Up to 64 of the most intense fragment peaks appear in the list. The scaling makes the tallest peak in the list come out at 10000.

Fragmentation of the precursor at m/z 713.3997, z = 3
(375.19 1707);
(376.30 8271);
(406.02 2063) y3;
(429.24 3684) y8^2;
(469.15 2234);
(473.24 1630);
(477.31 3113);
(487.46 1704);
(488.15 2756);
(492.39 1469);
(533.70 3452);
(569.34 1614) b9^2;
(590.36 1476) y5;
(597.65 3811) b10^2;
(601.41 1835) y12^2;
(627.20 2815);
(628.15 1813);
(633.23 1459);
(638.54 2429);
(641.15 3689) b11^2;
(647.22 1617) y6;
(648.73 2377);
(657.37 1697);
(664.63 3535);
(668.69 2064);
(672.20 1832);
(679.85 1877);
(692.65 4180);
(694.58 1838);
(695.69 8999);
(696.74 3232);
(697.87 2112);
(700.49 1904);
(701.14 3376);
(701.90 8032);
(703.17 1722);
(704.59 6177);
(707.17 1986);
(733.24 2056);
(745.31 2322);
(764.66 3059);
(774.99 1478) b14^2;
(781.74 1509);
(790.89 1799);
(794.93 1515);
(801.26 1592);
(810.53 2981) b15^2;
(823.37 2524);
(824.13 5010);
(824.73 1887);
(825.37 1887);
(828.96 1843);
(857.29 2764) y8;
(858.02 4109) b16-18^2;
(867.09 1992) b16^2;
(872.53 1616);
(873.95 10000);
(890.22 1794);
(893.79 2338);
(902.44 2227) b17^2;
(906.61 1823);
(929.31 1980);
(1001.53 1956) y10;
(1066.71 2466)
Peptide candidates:
1. (tmt)-LLN(deam)GPVLEAGSPLGALAC(cam)R [likely, 80%]
2. none of these [long shot, 20%]
Observed mass: 2137.177 Da

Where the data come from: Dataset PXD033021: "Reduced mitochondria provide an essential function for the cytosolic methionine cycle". The sample material stems from Paratrimastix pyriformis. Conditions of this sample: material: cells; tmt channels: differential centrifugation subcellular fractions (LOPIT). Protease for the digest: trypsin. Instrument: Orbitrap Fusion (fragmentation by CID). Fragments were measured at unit resolution, so match them within 0.5 m/z.